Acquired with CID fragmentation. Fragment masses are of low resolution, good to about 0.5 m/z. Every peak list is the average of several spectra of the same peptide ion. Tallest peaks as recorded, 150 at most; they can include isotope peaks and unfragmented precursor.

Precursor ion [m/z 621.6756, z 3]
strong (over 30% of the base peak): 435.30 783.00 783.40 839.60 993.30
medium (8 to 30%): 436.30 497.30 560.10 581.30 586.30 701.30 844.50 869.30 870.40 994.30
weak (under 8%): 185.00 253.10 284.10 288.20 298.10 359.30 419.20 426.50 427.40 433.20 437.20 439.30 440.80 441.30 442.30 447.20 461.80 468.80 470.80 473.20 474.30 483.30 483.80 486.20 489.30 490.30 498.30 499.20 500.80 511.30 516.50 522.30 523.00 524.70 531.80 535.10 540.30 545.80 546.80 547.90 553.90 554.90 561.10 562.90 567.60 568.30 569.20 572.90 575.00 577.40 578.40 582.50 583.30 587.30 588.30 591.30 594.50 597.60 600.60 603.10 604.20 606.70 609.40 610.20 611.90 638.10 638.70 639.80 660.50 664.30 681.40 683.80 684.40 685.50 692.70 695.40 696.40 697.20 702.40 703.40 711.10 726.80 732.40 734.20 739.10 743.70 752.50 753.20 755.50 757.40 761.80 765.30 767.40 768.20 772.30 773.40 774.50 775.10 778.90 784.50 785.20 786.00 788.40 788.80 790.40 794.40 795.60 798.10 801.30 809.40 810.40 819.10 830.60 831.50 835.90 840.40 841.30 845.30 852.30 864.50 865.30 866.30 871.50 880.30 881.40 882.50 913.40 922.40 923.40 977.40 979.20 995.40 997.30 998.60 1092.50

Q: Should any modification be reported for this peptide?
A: The answer is no.

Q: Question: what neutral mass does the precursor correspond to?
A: Mass (neutral) 1862.005 Da, computed as (m/z − 1.00728) × 3.

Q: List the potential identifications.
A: AIIPVHYAGAPADIDAIR
Estimated confidence: 99%

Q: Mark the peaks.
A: [(288.20, "y2"), (298.10, "b3"), (497.30, "b10^2+"), (545.80, "b11^2+"), (581.30, "b12^2+"), (638.70, "b13^2+"), (695.40, "b14^2+"), (783.00, "y15^2+"), (788.40, "b16^2+"), (839.60, "y16^2+"), (993.30, "b10"), (994.30, "b10 isotope")]

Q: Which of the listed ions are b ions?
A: b3, b10, b11, b12, b13, b14 and b16.

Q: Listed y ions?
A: y2, y15 and y16.

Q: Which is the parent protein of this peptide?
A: UDP-4-amino-4-deoxy-L-arabinose--oxoglutarate aminotransferase (arnB, P77690), residues 130 to 147.